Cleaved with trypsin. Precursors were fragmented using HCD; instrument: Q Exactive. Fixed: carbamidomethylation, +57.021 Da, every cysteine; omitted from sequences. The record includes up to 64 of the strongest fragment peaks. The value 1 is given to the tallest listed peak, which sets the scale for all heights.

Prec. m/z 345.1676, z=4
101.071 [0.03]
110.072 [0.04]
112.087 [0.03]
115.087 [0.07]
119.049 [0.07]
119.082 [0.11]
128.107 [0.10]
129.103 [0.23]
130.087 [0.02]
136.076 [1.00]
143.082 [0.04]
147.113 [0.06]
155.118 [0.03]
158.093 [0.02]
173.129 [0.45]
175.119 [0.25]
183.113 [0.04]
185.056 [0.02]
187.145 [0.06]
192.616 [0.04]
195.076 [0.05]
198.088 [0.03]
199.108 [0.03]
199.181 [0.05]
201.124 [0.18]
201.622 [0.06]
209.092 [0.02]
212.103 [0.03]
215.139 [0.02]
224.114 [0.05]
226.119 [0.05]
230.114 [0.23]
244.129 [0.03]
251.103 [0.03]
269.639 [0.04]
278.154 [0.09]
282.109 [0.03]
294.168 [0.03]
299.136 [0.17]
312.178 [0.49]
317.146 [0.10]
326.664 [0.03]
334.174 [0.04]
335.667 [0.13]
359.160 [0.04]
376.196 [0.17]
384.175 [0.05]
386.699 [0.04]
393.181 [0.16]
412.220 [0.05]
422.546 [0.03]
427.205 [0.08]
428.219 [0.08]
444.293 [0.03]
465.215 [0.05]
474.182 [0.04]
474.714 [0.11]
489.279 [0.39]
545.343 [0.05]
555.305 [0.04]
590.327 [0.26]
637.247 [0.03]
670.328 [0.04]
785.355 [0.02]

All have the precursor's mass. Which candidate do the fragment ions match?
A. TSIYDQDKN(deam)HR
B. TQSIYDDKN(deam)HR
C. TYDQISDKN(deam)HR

Choice B, TQSIYDDKN(deam)HR.

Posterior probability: 0.99
Labelled peaks:
  175.119 y1
  312.178 y2
  427.205 y3
  555.305 y4
  278.154 y4(2+)
  670.328 y5
  335.667 y5(2+)
  224.114 y5(3+)
  785.355 y6
  393.181 y6(2+)
  474.714 y7(2+)
  230.114 b2
  317.146 b3
  158.093 y1-17
  294.168 y2-18
  269.639 y4-17(2+)
  326.664 y5-18(2+)
  384.175 y6-18(2+)
  212.103 b2-18
  299.136 b3-18
  412.220 b4-18
  173.129 int(SI-28)
  183.113 int(SI-18)
  201.124 int(SI)
  244.129 int(DK)
  474.182 int(DDKN(deam))
  101.071 Q immonium
  110.072 H immonium
  112.087 R-17 immonium
  136.076 Y immonium